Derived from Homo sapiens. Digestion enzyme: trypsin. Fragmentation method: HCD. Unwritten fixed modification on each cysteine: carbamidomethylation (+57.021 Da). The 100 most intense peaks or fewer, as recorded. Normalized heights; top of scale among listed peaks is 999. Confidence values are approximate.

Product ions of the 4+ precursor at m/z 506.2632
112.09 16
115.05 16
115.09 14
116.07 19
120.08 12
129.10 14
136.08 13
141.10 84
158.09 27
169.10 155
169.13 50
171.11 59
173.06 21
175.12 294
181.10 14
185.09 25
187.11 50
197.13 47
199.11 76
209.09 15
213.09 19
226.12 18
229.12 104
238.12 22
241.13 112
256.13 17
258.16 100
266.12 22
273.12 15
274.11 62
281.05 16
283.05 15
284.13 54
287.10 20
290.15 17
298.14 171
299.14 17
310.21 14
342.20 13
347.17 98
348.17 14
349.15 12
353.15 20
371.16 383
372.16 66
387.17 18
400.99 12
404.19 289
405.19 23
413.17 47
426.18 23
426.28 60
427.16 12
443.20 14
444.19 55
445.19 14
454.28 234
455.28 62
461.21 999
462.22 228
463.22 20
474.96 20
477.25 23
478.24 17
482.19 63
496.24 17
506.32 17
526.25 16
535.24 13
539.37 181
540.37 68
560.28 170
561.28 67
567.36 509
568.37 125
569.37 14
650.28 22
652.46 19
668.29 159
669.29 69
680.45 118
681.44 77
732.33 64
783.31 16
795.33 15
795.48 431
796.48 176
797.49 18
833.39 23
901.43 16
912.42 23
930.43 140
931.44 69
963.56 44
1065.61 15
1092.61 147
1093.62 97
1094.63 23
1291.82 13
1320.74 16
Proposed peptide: TRPVILDPAEPTGDVGGGDR, 0.99
Modified residues: none | Chemical formula: C85H140N26O31 | Theoretical neutral mass: 2021.0178 Da | Mass error: +2.9 ppm | Explained intensity: 86% | Protein match: 2'-5'-oligoadenylate synthase 2 (OAS2, P29728) | Protein positions: 631-650 | Measured neutral mass: 2021.024 Da
Fragment annotation: 461.21 [y5], 567.36 [b5], 795.48 [b7], 371.16 [internal PTGD], 175.12 [y1], 404.19 [y4], 454.28 [b4], 462.22 [y5 M+1], 539.37 [a5], 796.48 [b7 M+1], 298.14 [internal PAE], 560.28 [y6], 169.10 [internal PA], 1092.61 [b10], 930.43 [y10], 568.37 [b5 M+1], 680.45 [b6], 241.13 [b2-NH3], 229.12 [internal LD], 258.16 [b2], 347.17 [y3], 141.10 [internal PA-CO], 199.11 [internal PT], 540.37 [a5 M+1], 561.28 [y6 M+1], 372.16 [internal PTGD M+1], 732.33 [y8], 274.11 [internal TGD], 455.28 [b4 M+1], 426.28 [a4], 171.11 [internal PT-CO], 444.19 [y5-NH3], 284.13 [internal DPA], 169.13 [internal PV-CO], 197.13 [internal PV], 413.17 [internal DPAE], 963.56 [b9], 158.09 [y1-NH3], 185.09 [internal DP-CO], 912.42 [y10-H2O], 405.19 [y4 M+1], 238.12 [internal PTG-H2O], 173.06 [internal GD], 287.10 [internal GGGD], 463.22 [y5 M+2], 213.09 [internal DP], 652.46 [a6], 797.49 [b7 M+2], 290.15 [y2], 496.24 [internal PAEPT], 299.14 [internal PAE M+1], 256.13 [internal PTG], 112.09 [Imm-R-NH3], 115.05 [internal GG], 273.12 [y2-NH3], 181.10 [internal PT-H2O], 445.19 [y5-NH3 M+1], 310.21 [internal PVI], 569.37 [b5 M+2], 348.17 [y3 M+1], 443.20 [y5-H2O], 342.20 [internal ILD]